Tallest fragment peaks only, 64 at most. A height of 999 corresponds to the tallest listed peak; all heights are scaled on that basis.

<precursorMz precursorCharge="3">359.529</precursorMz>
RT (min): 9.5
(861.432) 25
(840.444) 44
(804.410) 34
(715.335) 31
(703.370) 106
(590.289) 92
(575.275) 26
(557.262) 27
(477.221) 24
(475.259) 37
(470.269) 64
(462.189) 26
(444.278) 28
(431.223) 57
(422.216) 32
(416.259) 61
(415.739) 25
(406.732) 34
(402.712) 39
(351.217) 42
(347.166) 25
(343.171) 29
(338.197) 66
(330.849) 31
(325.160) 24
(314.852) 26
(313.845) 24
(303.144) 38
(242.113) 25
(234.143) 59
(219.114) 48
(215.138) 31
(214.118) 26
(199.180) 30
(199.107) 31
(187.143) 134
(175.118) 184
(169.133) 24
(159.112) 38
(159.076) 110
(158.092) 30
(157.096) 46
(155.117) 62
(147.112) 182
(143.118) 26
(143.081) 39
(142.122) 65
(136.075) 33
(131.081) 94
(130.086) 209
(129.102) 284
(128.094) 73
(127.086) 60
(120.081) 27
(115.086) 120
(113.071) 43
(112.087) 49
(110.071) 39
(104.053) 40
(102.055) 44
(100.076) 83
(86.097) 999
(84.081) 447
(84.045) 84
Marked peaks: 147.112 -> y1, 475.259 -> y4, 590.289 -> y5, 703.370 -> y6, 804.410 -> y7, 402.712 -> y7^2, 861.432 -> y8, 431.223 -> y8^2, 215.138 -> b2, 129.102 -> y1-18, 130.086 -> y1-17, 422.216 -> y8-18^2, 187.143 -> a2, 84.081 -> imm K-17, 86.097 -> imm L/I, 112.087 -> imm R-17
Ranked matches:
#1 ITGTIDRGDK via the M+1 peak	90%
#2 M[+15.9949]VETRPLSK	10%
The fragments do not clearly separate these candidates.
Matched intensity: 55% | Backbone bonds with an ion: 6 of 9

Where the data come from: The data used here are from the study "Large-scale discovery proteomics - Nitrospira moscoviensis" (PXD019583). Sample organism: Nitrospira moscoviensis. Sample conditions: run type: fraction series; strain: M-1; genome: NZ_CP011801.1; material: cells; medium: NOB mineral salts medium with nitrite; setting: membrane bioreactor, steady state; extract: soluble protein fraction, high pH reversed-phase fractionated; fraction: high pH fraction 2. Digestion was done with trypsin. Acquisition was done on Q Exactive.